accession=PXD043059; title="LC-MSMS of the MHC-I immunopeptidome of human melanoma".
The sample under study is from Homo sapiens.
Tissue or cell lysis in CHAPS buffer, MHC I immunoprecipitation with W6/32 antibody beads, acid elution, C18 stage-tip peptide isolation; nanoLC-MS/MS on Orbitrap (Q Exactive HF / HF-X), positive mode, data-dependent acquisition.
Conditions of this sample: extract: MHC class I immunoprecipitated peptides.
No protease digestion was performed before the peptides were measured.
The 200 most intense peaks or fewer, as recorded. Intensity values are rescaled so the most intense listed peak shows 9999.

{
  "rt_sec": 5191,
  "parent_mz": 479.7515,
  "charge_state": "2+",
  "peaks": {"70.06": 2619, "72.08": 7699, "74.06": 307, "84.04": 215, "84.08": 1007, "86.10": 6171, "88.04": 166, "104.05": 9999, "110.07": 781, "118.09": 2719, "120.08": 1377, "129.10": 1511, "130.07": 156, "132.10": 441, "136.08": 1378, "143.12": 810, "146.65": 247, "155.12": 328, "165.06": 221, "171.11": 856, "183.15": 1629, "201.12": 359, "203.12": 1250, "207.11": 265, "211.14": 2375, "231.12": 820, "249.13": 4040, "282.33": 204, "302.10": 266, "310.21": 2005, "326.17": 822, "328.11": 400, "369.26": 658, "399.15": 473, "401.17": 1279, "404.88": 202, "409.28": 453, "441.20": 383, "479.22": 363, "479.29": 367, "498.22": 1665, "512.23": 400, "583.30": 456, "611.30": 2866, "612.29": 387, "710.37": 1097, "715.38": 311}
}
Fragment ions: y1 +V at 118.09 | y2 +M at 249.13 | b2 +VA at 171.11 | b4 +DD at 401.17 | b5 +P at 498.22 | b6 +I at 611.30 | b7 +V at 710.37 | y2-H2O at 231.12 | a2 at 143.12 | internal-PI-CO at 183.15 | internal-PI at 211.14 | internal-ADD at 302.10 | internal-PIV at 310.21 | internal-DPI at 326.17 | internal-DDP at 328.11 | internal-ADDP at 399.15 | internal-DDPI at 441.20 | imm. P at 70.06 | imm. V at 72.08 | imm. L/I at 86.10 | imm. D at 88.04 | imm. M at 104.05
Candidate: VADDPIVMV
Assignment confidence: 0.99
Other candidates: none close
Error: +4.5 ppm
Backbone bonds with an ion: 6 of 8
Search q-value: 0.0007
Protein match: General transcription factor IIE subunit 1 (GTF2E1, P29083)
Organism: Homo sapiens